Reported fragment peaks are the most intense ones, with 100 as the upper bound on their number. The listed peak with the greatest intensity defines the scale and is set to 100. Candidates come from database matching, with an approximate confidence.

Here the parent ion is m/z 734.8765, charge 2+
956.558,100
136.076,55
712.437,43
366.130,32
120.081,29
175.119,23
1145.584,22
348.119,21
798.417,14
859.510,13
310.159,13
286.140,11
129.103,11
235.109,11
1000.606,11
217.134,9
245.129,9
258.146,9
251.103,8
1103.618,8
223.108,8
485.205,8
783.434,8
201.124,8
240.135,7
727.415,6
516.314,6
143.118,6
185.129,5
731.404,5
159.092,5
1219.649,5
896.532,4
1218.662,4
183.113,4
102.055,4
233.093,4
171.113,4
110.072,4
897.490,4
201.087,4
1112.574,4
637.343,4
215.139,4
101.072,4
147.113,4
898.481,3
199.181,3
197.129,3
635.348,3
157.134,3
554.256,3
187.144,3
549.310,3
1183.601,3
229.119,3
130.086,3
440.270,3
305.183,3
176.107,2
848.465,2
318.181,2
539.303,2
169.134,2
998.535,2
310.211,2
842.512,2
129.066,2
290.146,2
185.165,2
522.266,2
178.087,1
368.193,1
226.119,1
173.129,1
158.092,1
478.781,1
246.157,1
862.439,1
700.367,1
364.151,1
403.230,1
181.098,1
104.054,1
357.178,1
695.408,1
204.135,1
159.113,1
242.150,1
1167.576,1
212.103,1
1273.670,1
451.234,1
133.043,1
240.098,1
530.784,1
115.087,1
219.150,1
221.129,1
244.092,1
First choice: YSDFPFPVLLDR (prob. 99%)
Modifications: none
Calculated mass: 1467.7398 Da
Precursor mass error: -0.9 ppm
Cleavages seen: 9 of 11
From protein: Serine aminopeptidase S33 domain-containing protein (Tb09.211.3880, Q38DC1)
Stretches of unproven order: Y1-S2, P7-V8
Assignments: 956.56 y8, 136.08 Y immonium, 712.44 y6, 366.13 b3, 120.08 F immonium, 175.12 y1, 348.12 b3-H2O, 859.51 y7, 217.13 internal-FP-CO, 245.13 internal-FP, 251.10 b2, 1103.62 y9, 223.11 a2, 201.12 internal-LD-CO, 516.31 y4, 1218.66 y10, 233.09 b2-H2O, 197.13 internal-PV, 229.12 internal-LD, 169.13 internal-PV-CO, 310.21 internal-PVL, 290.15 y2, 158.09 y1-NH3, 478.78 y8(2+), 403.23 y3, 695.41 y6-NH3

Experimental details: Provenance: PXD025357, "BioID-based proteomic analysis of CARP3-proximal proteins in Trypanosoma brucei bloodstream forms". The sample derives from Trypanosoma brucei. The sample: material: cells; time: bloodstream form. Digest: trypsin. The mass spectrometer was Q Exactive. Fragments with a clear isotope pattern were recalculated as singly charged ions.